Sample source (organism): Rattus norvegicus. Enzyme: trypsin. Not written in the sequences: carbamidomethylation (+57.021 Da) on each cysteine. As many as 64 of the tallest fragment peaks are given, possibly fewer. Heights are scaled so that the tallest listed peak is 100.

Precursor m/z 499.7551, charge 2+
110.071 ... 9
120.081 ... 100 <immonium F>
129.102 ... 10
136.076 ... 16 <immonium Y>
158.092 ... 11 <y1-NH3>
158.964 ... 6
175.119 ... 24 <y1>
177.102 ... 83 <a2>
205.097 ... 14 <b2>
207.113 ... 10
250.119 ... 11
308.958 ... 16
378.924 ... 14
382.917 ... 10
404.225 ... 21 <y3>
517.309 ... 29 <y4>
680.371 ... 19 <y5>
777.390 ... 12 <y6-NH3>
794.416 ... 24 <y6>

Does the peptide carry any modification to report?
None to report.

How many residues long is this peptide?
Residues: 8.

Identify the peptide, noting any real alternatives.
GFNYIQTR, very strong, 99%

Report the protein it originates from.
Prolactin-inducible protein homolog (Pip, O70417), residues 81 to 88.